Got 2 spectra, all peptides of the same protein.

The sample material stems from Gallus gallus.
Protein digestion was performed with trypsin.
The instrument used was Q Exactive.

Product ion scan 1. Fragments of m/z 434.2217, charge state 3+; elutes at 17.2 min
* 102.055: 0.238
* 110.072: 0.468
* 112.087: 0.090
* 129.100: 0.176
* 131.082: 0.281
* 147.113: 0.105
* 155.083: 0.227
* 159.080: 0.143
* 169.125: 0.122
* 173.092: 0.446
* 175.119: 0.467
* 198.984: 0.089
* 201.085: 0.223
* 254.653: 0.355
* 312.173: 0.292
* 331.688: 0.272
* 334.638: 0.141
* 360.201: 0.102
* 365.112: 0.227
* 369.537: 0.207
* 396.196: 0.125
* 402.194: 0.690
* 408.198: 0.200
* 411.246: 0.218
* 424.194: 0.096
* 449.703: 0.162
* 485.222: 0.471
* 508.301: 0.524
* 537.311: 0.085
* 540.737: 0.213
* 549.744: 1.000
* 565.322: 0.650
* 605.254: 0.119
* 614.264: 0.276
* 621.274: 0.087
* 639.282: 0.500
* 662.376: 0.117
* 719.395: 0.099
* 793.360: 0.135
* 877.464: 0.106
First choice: SAQHSAGPGPVHR (99%)
Peaks accounted for:
m/z 175.119: y1
m/z 411.246: y3
m/z 508.301: y4
m/z 254.653: y4++
m/z 565.322: y5
m/z 662.376: y6
m/z 331.688: y6++
m/z 719.395: y7
m/z 360.201: y7++
m/z 877.464: y9
m/z 424.194: b4
m/z 639.282: b7
m/z 793.360: b9
m/z 621.274: b7-H2O
m/z 131.082: a2
m/z 396.196: a4
m/z 155.083: int. GP
m/z 110.072: Imm-H
m/z 112.087: Imm-R-NH3

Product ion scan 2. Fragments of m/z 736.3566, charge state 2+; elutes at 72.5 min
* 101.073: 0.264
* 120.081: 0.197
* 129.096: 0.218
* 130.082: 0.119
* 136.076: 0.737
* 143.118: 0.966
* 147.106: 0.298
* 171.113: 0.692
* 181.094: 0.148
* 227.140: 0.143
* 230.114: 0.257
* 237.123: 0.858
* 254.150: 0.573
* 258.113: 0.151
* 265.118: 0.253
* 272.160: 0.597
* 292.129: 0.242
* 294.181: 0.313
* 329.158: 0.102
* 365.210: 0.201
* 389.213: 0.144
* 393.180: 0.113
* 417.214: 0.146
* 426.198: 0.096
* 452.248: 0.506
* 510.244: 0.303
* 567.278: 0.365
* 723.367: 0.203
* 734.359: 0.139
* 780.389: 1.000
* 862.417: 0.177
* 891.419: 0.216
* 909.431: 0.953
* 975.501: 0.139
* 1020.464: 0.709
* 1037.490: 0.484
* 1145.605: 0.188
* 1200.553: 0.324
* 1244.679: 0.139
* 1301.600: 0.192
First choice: GITYQEGGVDSAFK (99%)
Peaks accounted for:
m/z 294.181: y2
m/z 452.248: y4
m/z 567.278: y5
m/z 723.367: y7
m/z 780.389: y8
m/z 909.431: y9
m/z 1037.490: y10
m/z 1200.553: y11
m/z 1301.600: y12
m/z 171.113: b2
m/z 272.160: b3
m/z 1020.464: b10
m/z 891.419: y9-H2O
m/z 510.244: y10-H2O++
m/z 254.150: b3-H2O
m/z 417.214: b4-H2O
m/z 143.118: a2
m/z 237.123: int. TY-CO
m/z 265.118: int. TY
m/z 292.129: int. YQ
m/z 393.180: int. TYQ
m/z 120.081: Imm-F
m/z 136.076: Imm-Y

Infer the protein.
Macrophage-capping protein (CAPG, A0A8V0ZG34).

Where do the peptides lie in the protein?
GITYQEGGVDSAFK (258-271), SAQHSAGPGPVHR (272-284).

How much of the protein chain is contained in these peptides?
That is 27 of 493 residues, so 5%.